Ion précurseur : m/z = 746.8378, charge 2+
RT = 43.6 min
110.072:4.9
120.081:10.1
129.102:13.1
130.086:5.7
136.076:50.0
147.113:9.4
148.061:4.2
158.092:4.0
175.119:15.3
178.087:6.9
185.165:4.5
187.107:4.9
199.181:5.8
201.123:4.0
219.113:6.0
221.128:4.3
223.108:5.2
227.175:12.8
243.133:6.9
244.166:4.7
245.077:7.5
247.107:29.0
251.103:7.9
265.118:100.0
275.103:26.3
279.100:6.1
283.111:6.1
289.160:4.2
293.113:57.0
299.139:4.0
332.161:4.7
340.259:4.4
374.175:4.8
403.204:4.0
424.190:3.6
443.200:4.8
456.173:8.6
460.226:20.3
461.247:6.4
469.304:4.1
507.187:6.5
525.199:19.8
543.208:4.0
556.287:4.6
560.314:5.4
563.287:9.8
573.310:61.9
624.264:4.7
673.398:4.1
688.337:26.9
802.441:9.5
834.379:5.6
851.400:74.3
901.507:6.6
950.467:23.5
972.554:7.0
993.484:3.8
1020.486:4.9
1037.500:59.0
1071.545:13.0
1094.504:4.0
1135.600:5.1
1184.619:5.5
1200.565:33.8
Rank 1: (ac)-SYYSVYDLGNNR
Estimated probability: 0.85
Chemical formula: C66H93N17O23
Calculated mass: 1491.6630 Da
Cleavages seen: 10 of 11
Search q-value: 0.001
From protein: Gastricsin (PGC, P20142)
Species: Homo sapiens
Observed mass: 1491.661 Da
Stretches of unproven order: S1-Y2
Ions assigned:
| m/z | ion |
|---|---|
| 136.076 | immonium Y |
| 158.092 | y1-NH3 |
| 175.119 | y1 |
| 187.107 | int(SV) |
| 223.108 | int(YS-CO) |
| 251.103 | int(YS) |
| 265.118 | a2 |
| 275.103 | b2-H2O |
| 289.160 | y2 |
| 293.113 | b2 |
| 403.204 | y3 |
| 443.200 | y4-NH3 |
| 456.173 | b3 |
| 460.226 | y4 |
| 525.199 | b4-H2O |
| 543.208 | b4 |
| 556.287 | y5-NH3 |
| 573.310 | y5 |
| 624.264 | b5-H2O |
| 688.337 | y6 |
| 834.379 | y7-NH3 |
| 851.400 | y7 |
| 950.467 | y8 |
| 1037.500 | y9 |
| 1200.565 | y10 |

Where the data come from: Sample organism: Homo sapiens. Proteolysis was carried out with trypsin. Instrument = Orbitrap Fusion Lumos; fragmentation = HCD.